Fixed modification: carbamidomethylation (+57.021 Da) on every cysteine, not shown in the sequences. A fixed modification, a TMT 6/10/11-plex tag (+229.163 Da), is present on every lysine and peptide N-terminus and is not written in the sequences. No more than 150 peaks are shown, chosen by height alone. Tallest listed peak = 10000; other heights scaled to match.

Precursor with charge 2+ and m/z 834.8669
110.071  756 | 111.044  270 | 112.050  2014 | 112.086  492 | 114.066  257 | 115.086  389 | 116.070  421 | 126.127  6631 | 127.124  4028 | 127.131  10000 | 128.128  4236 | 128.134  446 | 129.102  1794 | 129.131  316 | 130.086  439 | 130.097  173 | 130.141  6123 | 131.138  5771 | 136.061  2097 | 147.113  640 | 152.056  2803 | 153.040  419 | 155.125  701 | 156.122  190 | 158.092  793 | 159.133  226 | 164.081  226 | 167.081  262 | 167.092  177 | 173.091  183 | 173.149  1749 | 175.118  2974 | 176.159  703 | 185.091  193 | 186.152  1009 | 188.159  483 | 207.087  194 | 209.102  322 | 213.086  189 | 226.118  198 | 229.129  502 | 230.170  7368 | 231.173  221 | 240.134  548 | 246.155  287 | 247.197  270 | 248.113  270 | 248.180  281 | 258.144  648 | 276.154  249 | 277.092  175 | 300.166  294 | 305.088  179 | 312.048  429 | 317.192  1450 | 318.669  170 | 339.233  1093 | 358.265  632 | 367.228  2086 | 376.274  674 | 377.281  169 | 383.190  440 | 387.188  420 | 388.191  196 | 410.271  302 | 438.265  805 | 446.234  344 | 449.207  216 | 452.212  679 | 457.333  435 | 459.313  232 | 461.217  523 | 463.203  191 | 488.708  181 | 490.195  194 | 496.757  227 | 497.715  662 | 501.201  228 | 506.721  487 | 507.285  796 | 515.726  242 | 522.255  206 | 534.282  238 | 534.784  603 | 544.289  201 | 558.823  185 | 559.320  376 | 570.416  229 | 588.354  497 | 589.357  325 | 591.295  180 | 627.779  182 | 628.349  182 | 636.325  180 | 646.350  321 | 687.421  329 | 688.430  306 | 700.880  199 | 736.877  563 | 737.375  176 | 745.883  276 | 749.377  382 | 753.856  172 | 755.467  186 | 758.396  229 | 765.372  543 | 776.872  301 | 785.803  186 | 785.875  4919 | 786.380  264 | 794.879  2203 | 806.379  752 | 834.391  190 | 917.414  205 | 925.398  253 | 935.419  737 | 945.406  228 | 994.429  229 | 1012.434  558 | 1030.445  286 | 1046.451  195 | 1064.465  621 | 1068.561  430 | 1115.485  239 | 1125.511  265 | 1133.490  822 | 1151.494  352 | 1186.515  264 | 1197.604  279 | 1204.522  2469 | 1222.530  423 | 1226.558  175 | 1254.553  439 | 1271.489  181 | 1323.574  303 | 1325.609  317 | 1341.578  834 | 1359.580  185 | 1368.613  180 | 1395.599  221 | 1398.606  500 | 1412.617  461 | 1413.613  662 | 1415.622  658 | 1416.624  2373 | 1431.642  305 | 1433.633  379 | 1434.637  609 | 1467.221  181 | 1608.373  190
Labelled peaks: H immonium at 110.071 | R-NH3 immonium at 112.086 | tag reporter at 126.127 | tag reporter at 127.124 | tag reporter at 127.131 | tag reporter at 128.128 | tag reporter at 128.134 | tag reporter at 129.131 | tag reporter at 130.141 | tag reporter at 131.138 | y_1-NH3+ at 158.092 | y_1+ at 175.118 | y_2-NH3+ at 229.129 | intact tag at 230.170 | intact tag isotope at 231.173 | y_2+ at 246.155 | y_3-NH3+ at 300.166 | y_3+ at 317.192 | a_1+ at 339.233 | b_1+ at 367.228 | a_2+ at 410.271 | b_2+ at 438.265 | y_4+ at 446.234 | b_6-H3PO4++ at 463.203 | int. ECSL at 490.195 | b_7-H3PO4++ at 506.721 | b_3-H3PO4+ at 507.285 | y_5+ at 559.320 | b_9-H3PO4++ at 627.779 | b_4-H3PO4+ at 636.325 | y_6+ at 646.350 | b_5-H3PO4+ at 765.372 | precursor-H3PO4++ at 785.875 | precursor-H3PO4++ isotope at 786.380 | y_7+ at 806.379 | y_8-H2O+ at 917.414 | b_6-H3PO4+ at 925.398 | y_8+ at 935.419 | b_7-H3PO4+ at 1012.434 | y_9-H2O+ at 1046.451 | y_9+ at 1064.465 | b_8-H3PO4+ at 1125.511 | y_10-H3PO4+ at 1133.490 | y_11-H3PO4+ at 1204.522 | b_9-H3PO4+ at 1254.553
Candidate: HAS(ph)EECSLEAAR
Confidence: 99%
Modified residues: phosphorylation on S3 | Molecular formula: C61[13C]4H107N19[15N]O27PS | Monoisotopic mass: 1667.7177 Da | Mass error: +0.9 ppm | Bonds covered: 11 of 11 | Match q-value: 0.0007 | Protein match: Structure-specific endonuclease subunit SLX4 (SLX4, Q8IY92) | Position in protein: 226-237 | Organism: Homo sapiens | Neutral mass: 1667.719 Da | Order taken from the database: none

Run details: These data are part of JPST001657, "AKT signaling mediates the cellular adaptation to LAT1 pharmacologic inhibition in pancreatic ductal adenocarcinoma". The sample was taken from Homo sapiens. Cell lysates digested, labelled with tandem mass tags, phosphopeptides enriched by immobilized metal affinity chromatography (stepwise elution fractions); LC-MS/MS on a Q Exactive with MS2-based TMT quantitation. The digest was prepared with trypsin. The instrument in this experiment was Q Exactive.